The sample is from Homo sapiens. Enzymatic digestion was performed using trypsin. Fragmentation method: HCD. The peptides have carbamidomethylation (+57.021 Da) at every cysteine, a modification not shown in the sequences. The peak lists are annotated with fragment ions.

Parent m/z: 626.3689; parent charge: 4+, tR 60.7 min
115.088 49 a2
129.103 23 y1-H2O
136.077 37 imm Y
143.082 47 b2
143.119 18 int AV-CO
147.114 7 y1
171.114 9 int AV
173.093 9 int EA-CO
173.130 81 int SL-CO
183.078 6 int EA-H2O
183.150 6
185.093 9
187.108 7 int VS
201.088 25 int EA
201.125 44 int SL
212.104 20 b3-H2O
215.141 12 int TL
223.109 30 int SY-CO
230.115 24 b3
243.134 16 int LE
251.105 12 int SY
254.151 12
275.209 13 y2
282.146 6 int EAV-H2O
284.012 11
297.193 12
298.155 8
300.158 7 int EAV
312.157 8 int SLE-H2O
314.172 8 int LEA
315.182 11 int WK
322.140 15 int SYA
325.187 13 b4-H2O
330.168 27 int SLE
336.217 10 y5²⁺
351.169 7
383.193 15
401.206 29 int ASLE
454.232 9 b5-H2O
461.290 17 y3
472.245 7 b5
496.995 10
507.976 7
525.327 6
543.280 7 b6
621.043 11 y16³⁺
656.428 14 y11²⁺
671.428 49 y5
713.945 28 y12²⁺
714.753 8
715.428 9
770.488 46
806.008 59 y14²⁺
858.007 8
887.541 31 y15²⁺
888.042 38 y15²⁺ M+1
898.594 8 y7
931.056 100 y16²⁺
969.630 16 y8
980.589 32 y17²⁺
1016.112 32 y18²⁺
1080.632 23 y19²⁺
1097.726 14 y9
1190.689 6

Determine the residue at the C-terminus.
Residue: lysine (K).

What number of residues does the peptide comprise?
23 amino acid residues.

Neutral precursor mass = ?
2501.446 Da. Working: subtract the proton mass 1.00728 from the m/z, then multiply by 4.

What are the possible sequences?
AASLEAVSYAIDTLKAKVPIWKK
Posterior probability: 99%

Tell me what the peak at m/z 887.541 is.
At m/z 887.541 the ion is y15²⁺, which denotes the last 15 residues (YAIDTLKAKVPIWKK), charge 2+.

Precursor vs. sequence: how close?
Calculated m/z 626.3637 implies an error of +8.3 ppm.

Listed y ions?
y1, y2, y3, y5, y7, y8, y9, y11, y12, y14, y15, y16, y17, y18 and y19.